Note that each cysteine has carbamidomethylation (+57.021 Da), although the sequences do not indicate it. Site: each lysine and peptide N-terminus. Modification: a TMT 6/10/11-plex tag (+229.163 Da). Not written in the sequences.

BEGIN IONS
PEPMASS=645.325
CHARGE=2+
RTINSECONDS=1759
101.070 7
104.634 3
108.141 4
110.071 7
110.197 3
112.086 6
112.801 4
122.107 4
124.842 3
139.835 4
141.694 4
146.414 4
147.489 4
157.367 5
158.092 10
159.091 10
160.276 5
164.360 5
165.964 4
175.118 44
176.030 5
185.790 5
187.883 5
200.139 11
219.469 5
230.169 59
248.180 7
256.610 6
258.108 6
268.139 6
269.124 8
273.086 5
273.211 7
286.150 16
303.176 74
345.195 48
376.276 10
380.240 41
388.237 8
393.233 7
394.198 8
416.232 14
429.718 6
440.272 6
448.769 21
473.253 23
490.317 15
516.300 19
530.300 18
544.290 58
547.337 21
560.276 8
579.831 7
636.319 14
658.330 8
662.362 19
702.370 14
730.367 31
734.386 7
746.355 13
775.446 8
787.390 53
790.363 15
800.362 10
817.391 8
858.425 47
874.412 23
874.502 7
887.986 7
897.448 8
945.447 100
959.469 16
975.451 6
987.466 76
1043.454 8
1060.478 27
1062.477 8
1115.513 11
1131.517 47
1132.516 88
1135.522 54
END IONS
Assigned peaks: {"175.118": "y1 +R", "303.176": "y2 +Q", "560.276": "y5 +GAE", "746.355": "y6 +W", "817.391": "y7 +A", "874.412": "y8 +G", "945.447": "y9 +A", "345.195": "b1 +D", "416.232": "b2 +A", "473.253": "b3 +G", "544.290": "b4 +A", "730.367": "b5 +W", "787.390": "b6 +G", "858.425": "b7 +A", "987.466": "b8 +E", "158.092": "y1-17", "286.150": "y2-17", "800.362": "y7-17", "388.237": "a2", "702.370": "a5", "959.469": "a8", "636.319": "prec-18^2", "258.108": "int(EQ)", "101.070": "Q immonium", "112.086": "R-17 immonium", "159.091": "W immonium", "230.169": "whole tag"}
Peptide candidates:
  DAGAWGAEQR | very high
Modified residues: only the fixed ones
Explained intensity: 55%
Cleavages seen: 9 of 9
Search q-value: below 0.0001
Source protein: Galectin (LGALS1, A0ABI8A295)
Taxon: Felis catus
Stretches of unproven order: none

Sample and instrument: Organism(s): Felis catus. Sample conditions: material: kidney cortex. The protease used was trypsin. Tandem mass spectra were obtained on Orbitrap Fusion Lumos.